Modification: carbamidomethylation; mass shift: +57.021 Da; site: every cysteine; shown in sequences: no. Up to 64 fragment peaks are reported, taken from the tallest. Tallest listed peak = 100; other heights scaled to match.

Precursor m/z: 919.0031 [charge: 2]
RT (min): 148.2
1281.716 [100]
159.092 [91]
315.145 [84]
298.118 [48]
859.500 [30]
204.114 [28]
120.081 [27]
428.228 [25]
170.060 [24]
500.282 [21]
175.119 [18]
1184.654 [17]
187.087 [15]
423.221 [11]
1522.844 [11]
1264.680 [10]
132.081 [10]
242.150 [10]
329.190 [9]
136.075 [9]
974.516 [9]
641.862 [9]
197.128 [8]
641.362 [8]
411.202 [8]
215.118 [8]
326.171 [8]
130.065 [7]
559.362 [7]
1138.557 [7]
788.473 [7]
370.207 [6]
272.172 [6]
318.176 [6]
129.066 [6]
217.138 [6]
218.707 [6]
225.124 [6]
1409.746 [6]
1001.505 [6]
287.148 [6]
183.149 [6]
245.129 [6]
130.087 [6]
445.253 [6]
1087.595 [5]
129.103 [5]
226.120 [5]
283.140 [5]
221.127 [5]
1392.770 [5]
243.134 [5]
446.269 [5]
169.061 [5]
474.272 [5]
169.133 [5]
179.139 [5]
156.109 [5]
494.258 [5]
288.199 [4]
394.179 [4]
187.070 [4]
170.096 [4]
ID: WQLQPPLDAQTLALSR
Confidence in the match: 99%
Mods: none | Elemental formula: C83H133N23O24 | Explained intensity: 65% | Backbone bonds with an ion: 11 of 15 | From protein: DUF484 domain-containing protein (PMI3337, B4F1X8) | Residues: 131-146 | Species: Proteus mirabilis | Precursor neutral mass: 1835.992 Da | Residues the ladder does not order: W1-Q2, Q10-T11, A13-S15
Annotation:
1281.716: y12
159.092: immonium W
315.145: b2
298.118: b2-NH3
859.500: y8
428.228: b3
175.119: y1
1184.654: y11
423.221: int PPLD
1522.844: y14
1264.680: y12-NH3
242.150: int QL
974.516: y9
641.862: y12^2 M+1
641.362: y12^2
411.202: b3-NH3
326.171: int PLD
559.362: y5
788.473: y7
370.207: int QLQ
287.148: a2
245.129: y2-NH3
1087.595: y10
226.120: int QP
1392.770: y13-NH3
446.269: y4
494.258: int PPLDA
187.070: int DA

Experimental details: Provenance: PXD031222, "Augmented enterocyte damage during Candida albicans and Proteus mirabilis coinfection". The study's record names Candida albicans and Proteus mirabilis HI4320. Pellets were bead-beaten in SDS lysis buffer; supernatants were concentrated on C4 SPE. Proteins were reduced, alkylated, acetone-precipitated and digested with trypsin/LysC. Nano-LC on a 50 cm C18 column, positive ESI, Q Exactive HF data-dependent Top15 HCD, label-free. Sample conditions: strain: HI4320; medium: KBM cell culture medium; treatment: none (unconditioned medium); time: 5 h. For digestion, trypsin was used. The instrument was Q Exactive HF.